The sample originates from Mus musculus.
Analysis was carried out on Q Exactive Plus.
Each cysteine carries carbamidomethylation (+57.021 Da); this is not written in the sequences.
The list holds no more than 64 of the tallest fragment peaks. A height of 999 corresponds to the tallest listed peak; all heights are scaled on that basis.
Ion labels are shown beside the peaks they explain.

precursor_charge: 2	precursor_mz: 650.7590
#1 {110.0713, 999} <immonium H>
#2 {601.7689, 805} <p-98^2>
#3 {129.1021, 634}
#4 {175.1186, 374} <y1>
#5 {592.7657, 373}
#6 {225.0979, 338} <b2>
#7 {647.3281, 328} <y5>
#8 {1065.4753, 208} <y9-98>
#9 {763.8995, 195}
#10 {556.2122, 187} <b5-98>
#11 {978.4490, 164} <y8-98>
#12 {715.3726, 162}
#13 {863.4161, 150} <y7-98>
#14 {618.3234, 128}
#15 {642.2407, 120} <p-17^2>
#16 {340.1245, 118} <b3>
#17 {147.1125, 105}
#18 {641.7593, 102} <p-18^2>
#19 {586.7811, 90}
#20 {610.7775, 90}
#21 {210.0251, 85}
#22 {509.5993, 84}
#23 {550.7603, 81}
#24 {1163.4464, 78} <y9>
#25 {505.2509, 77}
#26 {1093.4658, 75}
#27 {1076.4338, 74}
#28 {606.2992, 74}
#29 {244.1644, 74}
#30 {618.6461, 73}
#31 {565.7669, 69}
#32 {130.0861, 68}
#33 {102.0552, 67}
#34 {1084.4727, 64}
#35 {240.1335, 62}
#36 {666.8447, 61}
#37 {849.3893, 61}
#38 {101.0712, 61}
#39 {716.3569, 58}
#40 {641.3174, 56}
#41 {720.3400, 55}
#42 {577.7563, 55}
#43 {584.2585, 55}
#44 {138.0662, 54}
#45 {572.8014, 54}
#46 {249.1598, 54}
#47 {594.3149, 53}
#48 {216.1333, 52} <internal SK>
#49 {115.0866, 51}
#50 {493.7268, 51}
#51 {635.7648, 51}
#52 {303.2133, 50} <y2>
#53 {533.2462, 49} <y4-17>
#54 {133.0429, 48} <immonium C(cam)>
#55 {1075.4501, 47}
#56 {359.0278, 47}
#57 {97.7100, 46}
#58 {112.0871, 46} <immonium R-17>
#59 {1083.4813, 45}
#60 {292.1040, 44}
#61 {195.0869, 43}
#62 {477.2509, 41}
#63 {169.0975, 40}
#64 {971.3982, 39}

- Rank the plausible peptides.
  HSDFS(ph)PCSKR, probability 0.99

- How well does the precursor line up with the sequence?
  Calculation gives m/z 650.7606, hence an error of -2.5 ppm.

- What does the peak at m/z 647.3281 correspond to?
  The peak at m/z 647.3281 comes from y5, that is, the last 5 residues (PCSKR), charge 1+.

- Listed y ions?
  y1, y2, y5 and y9.